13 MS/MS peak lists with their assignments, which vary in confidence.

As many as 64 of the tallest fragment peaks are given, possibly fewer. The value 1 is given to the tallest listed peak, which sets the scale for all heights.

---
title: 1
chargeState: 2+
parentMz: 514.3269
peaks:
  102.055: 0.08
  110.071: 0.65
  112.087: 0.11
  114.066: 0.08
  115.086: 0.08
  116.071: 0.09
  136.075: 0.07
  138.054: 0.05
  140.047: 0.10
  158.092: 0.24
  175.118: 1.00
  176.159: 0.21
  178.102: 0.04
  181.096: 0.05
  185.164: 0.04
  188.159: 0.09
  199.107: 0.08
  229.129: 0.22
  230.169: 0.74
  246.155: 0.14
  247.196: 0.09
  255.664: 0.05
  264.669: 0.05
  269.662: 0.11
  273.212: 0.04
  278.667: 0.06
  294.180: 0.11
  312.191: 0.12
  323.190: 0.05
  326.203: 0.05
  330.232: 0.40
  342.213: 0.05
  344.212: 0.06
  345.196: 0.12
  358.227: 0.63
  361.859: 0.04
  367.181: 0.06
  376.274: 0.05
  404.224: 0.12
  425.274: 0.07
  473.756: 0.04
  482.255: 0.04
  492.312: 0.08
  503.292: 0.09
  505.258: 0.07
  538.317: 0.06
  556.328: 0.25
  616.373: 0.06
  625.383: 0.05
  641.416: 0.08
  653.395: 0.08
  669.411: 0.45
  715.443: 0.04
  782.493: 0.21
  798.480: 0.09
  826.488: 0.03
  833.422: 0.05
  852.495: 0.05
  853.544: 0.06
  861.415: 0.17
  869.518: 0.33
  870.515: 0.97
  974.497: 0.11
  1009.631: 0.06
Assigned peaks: [(175.118, "y(1)"), (230.169, "cleaved tag"), (358.227, "b(1)"), (669.411, "b(4)"), (330.232, "a(1)"), (556.328, "b(3)"), (158.092, "y(1)-NH3"), (229.129, "y(2)-NH3"), (782.493, "b(5)"), (246.155, "y(2)"), (312.191, "internal PTI"), (294.180, "internal PTI-H2O"), (112.087, "immonium R-NH3"), (641.416, "a(4)"), (653.395, "y(6)-NH3"), (425.274, "internal PTII"), (538.317, "b(3)-H2O"), (342.213, "y(3)-NH3")]
ID: [TMT6plex]-QPTIIAR
Confidence: likely, 75%
Competing matches: none close

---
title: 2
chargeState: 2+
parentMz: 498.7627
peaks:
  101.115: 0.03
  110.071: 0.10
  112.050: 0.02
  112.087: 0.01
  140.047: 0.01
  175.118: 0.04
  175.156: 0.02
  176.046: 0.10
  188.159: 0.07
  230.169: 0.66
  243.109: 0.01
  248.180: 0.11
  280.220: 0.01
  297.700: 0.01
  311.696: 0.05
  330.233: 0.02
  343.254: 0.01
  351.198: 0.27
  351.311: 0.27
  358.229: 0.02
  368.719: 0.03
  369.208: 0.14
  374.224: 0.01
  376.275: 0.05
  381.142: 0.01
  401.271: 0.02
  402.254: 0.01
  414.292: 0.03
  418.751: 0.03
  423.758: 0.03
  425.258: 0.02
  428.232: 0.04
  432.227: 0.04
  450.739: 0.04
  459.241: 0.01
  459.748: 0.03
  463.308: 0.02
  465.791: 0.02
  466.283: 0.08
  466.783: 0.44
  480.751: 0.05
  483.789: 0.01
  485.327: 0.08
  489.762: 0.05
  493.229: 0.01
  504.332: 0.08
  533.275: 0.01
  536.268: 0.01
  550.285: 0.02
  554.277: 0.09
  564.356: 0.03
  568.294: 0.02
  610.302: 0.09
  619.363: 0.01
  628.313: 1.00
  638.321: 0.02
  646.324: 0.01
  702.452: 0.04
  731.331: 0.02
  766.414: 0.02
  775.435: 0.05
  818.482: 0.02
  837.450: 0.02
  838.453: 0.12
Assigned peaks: none
ID: no peptide assigned

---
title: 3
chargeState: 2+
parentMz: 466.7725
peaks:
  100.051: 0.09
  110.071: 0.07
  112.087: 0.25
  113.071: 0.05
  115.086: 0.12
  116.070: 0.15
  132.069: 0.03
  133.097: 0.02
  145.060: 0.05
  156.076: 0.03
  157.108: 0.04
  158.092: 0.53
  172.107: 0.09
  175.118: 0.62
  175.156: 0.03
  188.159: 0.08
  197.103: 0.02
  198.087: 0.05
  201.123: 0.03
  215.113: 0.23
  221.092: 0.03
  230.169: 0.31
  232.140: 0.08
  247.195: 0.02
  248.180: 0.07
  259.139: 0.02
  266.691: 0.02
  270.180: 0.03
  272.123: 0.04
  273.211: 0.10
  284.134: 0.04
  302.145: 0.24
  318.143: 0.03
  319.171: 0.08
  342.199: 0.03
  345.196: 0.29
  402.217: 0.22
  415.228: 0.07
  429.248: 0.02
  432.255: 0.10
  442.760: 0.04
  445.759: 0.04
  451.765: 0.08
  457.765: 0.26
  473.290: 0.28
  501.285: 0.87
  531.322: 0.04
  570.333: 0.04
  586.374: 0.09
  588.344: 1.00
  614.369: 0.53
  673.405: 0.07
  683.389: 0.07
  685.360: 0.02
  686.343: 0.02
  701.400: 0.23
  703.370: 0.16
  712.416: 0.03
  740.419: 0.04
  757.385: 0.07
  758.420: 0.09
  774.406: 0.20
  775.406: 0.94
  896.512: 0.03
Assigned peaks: [(588.344, "y(6)"), (501.285, "b(3)"), (175.118, "y(1)"), (158.092, "y(1)-NH3"), (614.369, "b(4)"), (230.169, "cleaved tag"), (345.196, "b(1)"), (473.290, "a(3)"), (457.765, "parent-H2O^2"), (112.087, "immonium R-NH3"), (302.145, "y(3)-NH3"), (701.400, "b(5)"), (215.113, "y(2)-NH3"), (402.217, "b(2)"), (432.255, "y(4)"), (758.420, "b(6)"), (586.374, "a(4)"), (319.171, "y(3)"), (232.140, "y(2)"), (683.389, "b(5)-H2O"), (415.228, "y(4)-NH3"), (673.405, "a(5)"), (145.060, "internal SG"), (570.333, "y(6)-H2O"), (157.108, "y(1)-H2O"), (531.322, "y(5)"), (201.123, "internal LS"), (270.180, "internal GVL")]
ID: [TMT6plex]-DGVLSGR
Confidence: probable, 95%
Competing matches: none close
Calculated monoisotopic mass: 931.5290 Da
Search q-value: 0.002
Protein's organism: Nematostella vectensis
Stretches of unproven order: none

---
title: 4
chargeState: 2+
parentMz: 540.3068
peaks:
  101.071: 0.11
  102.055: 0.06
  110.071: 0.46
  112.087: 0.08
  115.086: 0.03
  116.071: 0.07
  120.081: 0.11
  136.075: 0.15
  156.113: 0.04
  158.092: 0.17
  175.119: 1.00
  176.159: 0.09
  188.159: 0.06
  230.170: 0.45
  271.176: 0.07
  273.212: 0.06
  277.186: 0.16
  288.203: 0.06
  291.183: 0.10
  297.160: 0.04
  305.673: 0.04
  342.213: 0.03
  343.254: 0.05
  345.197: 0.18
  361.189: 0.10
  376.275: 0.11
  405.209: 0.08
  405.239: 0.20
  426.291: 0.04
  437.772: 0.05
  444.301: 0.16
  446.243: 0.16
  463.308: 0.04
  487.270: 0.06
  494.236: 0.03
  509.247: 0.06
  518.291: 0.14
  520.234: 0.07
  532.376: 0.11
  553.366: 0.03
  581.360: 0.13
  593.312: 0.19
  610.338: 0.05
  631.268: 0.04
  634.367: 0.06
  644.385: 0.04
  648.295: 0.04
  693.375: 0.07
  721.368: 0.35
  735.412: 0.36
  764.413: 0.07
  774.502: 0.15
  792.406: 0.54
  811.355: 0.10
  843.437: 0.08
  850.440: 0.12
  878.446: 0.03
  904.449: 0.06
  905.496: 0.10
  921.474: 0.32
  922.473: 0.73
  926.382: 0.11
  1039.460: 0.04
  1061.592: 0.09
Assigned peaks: none
ID: no confident match

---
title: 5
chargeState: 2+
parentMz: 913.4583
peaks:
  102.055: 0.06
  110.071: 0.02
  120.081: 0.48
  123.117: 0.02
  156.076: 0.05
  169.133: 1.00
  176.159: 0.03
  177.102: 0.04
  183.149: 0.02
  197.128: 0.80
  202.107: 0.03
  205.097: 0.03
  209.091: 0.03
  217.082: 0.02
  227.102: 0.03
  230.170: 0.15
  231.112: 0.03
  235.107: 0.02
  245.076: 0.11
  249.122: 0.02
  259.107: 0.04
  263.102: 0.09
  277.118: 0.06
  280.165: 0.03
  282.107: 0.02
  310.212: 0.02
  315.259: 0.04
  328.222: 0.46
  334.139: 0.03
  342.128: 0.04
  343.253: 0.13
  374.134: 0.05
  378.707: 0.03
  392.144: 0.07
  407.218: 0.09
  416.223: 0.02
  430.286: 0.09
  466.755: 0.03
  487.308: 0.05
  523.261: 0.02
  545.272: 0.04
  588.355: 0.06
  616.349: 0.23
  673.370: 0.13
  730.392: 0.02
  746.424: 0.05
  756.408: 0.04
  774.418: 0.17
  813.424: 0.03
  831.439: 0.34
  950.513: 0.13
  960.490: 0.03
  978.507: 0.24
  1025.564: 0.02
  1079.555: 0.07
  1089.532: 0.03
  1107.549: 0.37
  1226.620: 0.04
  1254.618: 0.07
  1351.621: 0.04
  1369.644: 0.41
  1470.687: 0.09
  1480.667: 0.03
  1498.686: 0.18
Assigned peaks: [(169.133, "internal PV-CO"), (197.128, "internal PV"), (120.081, "immonium F"), (328.222, "y(3)"), (1369.644, "b(11)"), (1107.549, "b(9)"), (831.439, "b(7)"), (978.507, "b(8)"), (616.349, "b(4)"), (1498.686, "b(12)"), (774.418, "b(6)"), (230.170, "cleaved tag"), (343.253, "b(1)"), (673.370, "b(5)"), (950.513, "a(8)"), (245.076, "internal DE"), (263.102, "internal FD"), (1470.687, "a(12)"), (430.286, "b(2)"), (1079.555, "a(9)"), (392.144, "internal EFD"), (1254.618, "b(10)"), (277.118, "internal FE"), (102.055, "immonium E"), (588.355, "a(4)"), (746.424, "a(6)"), (487.308, "b(3)"), (374.134, "internal EFD-H2O"), (1226.620, "a(10)"), (315.259, "a(1)"), (177.102, "internal GF-CO"), (342.128, "internal DEP"), (259.107, "internal FE-H2O"), (756.408, "b(6)-H2O"), (1089.532, "b(9)-H2O"), (209.091, "internal EP-H2O"), (205.097, "internal GF"), (813.424, "b(7)-H2O"), (1480.667, "b(12)-H2O"), (960.490, "b(8)-H2O"), (227.102, "internal EP"), (334.139, "internal GFE"), (235.107, "internal FD-CO"), (249.122, "internal FE-CO"), (310.212, "y(3)-H2O"), (217.082, "internal DE-CO")]
ID: [TMT6plex]-LSGEGTGFEFDEPVL
Confidence: confident, 99%
Competing matches: none close
Calculated monoisotopic mass: 1824.8985 Da
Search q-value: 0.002
Protein's organism: Nematostella vectensis
Stretches of unproven order: P13-L15

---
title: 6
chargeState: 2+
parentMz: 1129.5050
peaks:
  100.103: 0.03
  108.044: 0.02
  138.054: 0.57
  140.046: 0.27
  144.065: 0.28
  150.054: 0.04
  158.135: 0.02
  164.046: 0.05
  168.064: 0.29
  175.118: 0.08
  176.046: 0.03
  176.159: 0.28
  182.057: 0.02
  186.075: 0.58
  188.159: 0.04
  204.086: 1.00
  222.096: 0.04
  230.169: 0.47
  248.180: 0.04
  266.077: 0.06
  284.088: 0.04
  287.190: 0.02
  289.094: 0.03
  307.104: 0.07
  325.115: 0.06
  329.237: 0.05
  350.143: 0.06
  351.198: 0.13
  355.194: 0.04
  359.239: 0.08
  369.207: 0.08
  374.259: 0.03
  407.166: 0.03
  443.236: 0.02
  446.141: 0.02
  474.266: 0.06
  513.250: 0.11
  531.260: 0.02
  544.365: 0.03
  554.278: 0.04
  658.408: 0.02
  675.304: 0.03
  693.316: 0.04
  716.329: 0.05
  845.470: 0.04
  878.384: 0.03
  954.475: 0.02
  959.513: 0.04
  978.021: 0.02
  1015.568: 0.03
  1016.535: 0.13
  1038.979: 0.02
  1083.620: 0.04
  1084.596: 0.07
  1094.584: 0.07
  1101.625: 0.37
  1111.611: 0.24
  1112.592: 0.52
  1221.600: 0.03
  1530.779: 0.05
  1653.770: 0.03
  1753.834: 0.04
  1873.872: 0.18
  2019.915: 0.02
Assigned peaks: none
ID: none found

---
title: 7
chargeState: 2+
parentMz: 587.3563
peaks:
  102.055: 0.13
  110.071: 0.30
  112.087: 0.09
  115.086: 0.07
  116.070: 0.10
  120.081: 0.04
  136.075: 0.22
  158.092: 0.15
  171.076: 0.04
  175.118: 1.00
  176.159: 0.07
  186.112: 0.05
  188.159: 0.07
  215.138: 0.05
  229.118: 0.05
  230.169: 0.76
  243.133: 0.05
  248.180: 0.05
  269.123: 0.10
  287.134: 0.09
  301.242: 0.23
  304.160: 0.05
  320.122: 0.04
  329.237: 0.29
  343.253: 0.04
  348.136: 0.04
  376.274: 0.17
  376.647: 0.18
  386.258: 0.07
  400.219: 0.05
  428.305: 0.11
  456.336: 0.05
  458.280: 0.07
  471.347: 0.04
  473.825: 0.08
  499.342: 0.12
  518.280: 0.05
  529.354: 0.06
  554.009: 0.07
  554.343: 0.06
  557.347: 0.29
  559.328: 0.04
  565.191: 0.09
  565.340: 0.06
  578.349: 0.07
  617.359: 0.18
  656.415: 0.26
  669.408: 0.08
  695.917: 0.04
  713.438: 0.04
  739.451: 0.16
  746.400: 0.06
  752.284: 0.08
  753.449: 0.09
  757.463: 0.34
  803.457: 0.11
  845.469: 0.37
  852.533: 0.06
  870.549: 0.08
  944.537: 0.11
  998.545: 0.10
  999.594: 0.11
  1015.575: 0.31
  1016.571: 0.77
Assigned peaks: [(175.118, "y(1)"), (230.169, "cleaved tag"), (845.469, "y(7)"), (757.463, "b(5)"), (557.347, "b(3)"), (329.237, "b(1)"), (656.415, "b(4)"), (301.242, "a(1)"), (617.359, "y(5)"), (739.451, "b(5)-H2O"), (158.092, "y(1)-NH3"), (102.055, "immonium E"), (428.305, "b(2)"), (999.594, "b(7)"), (112.087, "immonium R-NH3"), (287.134, "y(2)-NH3"), (870.549, "b(6)"), (578.349, "parent-H2O^2"), (852.533, "b(6)-H2O"), (746.400, "y(6)"), (529.354, "a(3)"), (400.219, "y(3)-NH3"), (229.118, "internal VE"), (304.160, "y(2)"), (243.133, "internal LE"), (215.138, "internal TL")]
ID: [TMT6plex]-VVEVTLER
Confidence: probable, 95%
Competing matches: none close
Calculated monoisotopic mass: 1172.6968 Da
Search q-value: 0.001
Protein's organism: Nematostella vectensis
Stretches of unproven order: none

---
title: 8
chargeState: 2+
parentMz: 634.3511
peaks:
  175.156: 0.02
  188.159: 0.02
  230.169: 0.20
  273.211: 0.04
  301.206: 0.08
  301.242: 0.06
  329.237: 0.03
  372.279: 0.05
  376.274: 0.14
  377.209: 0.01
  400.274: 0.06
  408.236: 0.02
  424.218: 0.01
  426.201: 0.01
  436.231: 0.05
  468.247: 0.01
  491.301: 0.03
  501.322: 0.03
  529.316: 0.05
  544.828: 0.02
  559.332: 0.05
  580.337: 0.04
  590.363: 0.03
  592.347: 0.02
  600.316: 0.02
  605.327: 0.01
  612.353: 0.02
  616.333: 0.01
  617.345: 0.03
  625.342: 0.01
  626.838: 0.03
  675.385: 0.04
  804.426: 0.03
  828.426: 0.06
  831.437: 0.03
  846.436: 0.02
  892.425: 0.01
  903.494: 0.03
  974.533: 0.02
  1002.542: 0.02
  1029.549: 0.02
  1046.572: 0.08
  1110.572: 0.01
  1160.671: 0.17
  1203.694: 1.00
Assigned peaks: [(230.169, "cleaved tag"), (376.274, "y(1)"), (301.206, "b(1)"), (828.426, "b(6)-CH4SO"), (400.274, "b(2)"), (372.279, "a(2)"), (529.316, "b(3)"), (273.211, "a(1)"), (675.385, "y(4)-CH4SO"), (804.426, "y(5)-CH4SO"), (491.301, "y(2)"), (903.494, "y(6)-CH4SO"), (501.322, "a(3)"), (592.347, "y(3)"), (612.353, "b(4)-CH4SO"), (625.342, "parent-H2O^2"), (426.201, "y(5)-NH3^2"), (892.425, "b(6)")]
ID: [TMT6plex]-AVEM[Oxidation]TDK[TMT6plex]
Confidence: probable, 90%
Competing matches: none close
Calculated monoisotopic mass: 1266.6895 Da
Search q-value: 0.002
Protein's organism: Nematostella vectensis
Stretches of unproven order: none

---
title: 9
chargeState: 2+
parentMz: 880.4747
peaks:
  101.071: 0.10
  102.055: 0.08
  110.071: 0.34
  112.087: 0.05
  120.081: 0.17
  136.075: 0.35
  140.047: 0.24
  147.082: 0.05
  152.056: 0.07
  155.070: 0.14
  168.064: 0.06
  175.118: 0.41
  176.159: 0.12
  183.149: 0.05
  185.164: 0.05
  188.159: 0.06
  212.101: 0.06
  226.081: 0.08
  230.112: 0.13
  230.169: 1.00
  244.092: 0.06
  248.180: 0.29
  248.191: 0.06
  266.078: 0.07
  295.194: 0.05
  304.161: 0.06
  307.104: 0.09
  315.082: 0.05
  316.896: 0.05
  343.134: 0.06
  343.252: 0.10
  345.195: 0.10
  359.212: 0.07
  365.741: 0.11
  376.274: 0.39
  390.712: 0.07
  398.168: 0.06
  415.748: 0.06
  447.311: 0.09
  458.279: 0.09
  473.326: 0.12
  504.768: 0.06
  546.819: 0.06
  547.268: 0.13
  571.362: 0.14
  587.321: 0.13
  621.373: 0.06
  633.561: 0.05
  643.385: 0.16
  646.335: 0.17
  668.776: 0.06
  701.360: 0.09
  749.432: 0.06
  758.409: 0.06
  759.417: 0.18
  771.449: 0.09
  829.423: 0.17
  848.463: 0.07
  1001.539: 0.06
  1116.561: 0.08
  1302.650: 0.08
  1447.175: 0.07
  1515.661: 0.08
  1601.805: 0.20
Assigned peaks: none
ID: no peptide assigned

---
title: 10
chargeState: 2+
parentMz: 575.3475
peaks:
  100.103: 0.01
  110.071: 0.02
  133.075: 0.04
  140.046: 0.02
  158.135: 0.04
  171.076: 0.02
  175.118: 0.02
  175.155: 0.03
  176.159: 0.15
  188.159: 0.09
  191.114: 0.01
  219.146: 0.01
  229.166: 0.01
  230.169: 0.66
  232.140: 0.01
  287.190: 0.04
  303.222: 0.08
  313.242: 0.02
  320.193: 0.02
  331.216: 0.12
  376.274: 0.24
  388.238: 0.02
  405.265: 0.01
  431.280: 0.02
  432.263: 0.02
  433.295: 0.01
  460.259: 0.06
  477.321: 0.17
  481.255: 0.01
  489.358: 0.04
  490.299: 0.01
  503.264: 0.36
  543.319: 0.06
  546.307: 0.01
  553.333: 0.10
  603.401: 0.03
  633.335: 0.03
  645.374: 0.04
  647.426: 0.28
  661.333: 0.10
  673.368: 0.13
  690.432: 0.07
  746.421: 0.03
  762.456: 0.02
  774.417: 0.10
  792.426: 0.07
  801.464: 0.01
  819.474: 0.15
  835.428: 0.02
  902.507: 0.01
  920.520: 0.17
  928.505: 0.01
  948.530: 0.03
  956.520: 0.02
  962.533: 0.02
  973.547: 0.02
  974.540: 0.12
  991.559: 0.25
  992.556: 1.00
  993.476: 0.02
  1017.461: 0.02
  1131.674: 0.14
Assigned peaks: [(230.169, "cleaved tag"), (503.264, "b(3)"), (647.426, "y(4)"), (376.274, "y(1)"), (477.321, "y(2)"), (819.474, "y(6)"), (673.368, "b(5)"), (331.216, "b(1)"), (774.417, "b(6)"), (303.222, "a(1)"), (645.374, "a(5)"), (746.421, "a(6)"), (388.238, "b(2)"), (762.456, "y(5)"), (801.464, "y(6)-H2O")]
ID: [TMT6plex]-TGDAVTK[TMT6plex]
Confidence: possible, 45%
Competing matches: none close

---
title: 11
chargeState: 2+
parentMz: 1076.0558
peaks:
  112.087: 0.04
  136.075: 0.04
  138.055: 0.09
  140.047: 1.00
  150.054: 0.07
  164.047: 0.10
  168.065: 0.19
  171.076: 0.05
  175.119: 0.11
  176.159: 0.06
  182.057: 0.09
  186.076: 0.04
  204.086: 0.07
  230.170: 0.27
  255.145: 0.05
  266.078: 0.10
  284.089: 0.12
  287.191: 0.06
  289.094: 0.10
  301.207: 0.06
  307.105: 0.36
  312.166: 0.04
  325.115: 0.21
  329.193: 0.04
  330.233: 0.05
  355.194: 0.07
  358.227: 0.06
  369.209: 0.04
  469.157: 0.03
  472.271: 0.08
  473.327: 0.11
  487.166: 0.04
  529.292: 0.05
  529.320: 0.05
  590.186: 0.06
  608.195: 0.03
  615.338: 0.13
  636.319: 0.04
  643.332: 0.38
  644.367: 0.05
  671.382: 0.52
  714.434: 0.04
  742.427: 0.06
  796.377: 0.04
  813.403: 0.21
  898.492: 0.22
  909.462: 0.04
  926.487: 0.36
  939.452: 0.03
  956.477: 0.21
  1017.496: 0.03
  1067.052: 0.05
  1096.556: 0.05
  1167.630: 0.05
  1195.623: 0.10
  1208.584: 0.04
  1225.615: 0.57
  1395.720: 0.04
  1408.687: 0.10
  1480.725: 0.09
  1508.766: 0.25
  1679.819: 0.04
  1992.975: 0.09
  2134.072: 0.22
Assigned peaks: none
ID: no peptide assigned

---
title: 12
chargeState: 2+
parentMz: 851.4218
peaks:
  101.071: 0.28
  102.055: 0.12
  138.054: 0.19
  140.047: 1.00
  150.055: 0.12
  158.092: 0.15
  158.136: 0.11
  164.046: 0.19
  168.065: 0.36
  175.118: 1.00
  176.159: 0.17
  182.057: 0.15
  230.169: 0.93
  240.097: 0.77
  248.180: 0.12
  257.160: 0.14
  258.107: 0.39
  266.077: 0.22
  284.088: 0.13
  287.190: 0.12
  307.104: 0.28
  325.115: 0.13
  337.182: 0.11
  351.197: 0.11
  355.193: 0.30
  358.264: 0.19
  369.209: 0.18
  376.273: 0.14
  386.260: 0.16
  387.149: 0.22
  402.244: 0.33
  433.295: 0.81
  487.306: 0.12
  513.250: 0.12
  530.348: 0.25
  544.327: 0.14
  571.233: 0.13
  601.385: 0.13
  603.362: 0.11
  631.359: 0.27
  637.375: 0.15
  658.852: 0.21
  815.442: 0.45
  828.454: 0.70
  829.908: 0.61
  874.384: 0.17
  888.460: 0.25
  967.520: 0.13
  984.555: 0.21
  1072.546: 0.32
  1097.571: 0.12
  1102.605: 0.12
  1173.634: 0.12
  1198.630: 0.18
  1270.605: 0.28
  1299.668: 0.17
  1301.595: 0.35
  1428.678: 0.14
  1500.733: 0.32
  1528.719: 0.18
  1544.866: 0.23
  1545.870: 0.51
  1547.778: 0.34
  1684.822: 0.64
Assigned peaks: [(175.118, "y(1)"), (240.097, "b(2)-H2O"), (828.454, "y(7)"), (258.107, "b(2)"), (402.244, "y(3)"), (101.071, "immonium Q"), (387.149, "b(3)"), (984.555, "y(8)"), (874.384, "b(7)"), (158.092, "y(1)-NH3"), (257.160, "y(2)-NH3"), (967.520, "y(8)-NH3"), (571.233, "b(5)-H2O"), (102.055, "a(1)")]
ID: [Acetyl]-SQETTERPTVEQVR
Confidence: probable, 90%
Competing matches: none close
Calculated monoisotopic mass: 1700.8329 Da
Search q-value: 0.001
Protein's organism: Nematostella vectensis
Stretches of unproven order: S1-Q2, T4-E6, P8-E11, Q12-V13

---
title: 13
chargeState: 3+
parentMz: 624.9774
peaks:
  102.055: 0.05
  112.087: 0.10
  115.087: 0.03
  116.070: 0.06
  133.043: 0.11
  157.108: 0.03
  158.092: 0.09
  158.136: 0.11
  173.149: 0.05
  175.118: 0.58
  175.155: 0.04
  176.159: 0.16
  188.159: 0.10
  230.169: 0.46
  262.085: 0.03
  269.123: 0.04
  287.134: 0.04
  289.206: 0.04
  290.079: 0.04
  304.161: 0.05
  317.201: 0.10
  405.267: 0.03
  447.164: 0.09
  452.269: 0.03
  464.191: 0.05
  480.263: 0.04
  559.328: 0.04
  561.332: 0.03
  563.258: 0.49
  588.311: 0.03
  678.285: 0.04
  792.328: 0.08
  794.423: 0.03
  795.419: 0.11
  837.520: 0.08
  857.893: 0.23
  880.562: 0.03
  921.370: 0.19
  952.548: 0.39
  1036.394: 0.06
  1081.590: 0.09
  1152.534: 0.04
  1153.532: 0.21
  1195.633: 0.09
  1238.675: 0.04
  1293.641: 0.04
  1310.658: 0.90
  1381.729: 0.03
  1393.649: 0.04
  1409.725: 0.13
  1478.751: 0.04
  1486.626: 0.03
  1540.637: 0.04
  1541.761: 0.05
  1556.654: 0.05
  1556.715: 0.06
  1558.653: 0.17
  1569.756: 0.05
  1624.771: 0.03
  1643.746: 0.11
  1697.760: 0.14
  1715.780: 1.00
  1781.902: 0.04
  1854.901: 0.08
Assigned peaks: none
ID: no peptide assigned

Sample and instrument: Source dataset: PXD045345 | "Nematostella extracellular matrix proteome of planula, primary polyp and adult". Derived from Nematostella vectensis. The protein sample was treated with trypsin for digestion. Data were collected on Q Exactive.